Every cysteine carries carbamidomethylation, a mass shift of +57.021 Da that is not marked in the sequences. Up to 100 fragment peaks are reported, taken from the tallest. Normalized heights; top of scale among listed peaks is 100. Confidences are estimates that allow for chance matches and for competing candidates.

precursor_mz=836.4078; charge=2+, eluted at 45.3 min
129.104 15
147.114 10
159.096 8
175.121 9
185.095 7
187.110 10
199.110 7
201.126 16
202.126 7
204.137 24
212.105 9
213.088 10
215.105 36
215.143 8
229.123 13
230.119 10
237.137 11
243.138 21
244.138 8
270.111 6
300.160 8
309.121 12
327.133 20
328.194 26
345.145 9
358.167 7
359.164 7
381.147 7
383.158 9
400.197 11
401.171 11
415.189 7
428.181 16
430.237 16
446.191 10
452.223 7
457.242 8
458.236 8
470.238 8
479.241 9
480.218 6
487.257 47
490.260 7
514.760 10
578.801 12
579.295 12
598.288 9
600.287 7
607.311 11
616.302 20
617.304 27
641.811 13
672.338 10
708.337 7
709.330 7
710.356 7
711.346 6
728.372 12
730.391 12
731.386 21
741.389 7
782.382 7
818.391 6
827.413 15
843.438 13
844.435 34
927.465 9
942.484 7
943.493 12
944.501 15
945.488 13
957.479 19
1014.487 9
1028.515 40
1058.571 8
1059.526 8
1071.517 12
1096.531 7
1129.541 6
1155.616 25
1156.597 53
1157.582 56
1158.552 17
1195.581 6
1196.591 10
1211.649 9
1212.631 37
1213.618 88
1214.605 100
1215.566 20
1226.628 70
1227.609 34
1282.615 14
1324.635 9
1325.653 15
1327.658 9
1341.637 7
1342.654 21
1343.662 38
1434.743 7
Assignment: ESQTPTPSATSFFSGK (prob. 99%)
Modified residues: none | Chemical formula: C73H110N18O27 | Monoisotopic mass: 1670.7788 Da | Error: +13.3 ppm | Share of listed intensity explained: 20% | Backbone bonds with an ion: 9 of 15 | Taxon: Homo sapiens | Neutral mass: 1670.801 Da | Termini: one end was not made by the enzyme
Peak identities: 129.104: y1-H2O, 147.114: y1, 187.110: y2-NH3, 204.137: y2, 327.133: b3-H2O, 345.145: b3, 428.181: b4-H2O, 446.191: b4, 514.760: y10++, 672.338: y6, 728.372: y14++, 827.413: p-H2O++, 844.435: y8, 1028.515: y10, 1129.541: y11, 1226.628: y12, 1327.658: y13

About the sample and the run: Sample from Homo sapiens. Sample conditions: strain: HK-2; material: cells. The proteins were cleaved with trypsin. Instrument and fragmentation method: Q Exactive, HCD.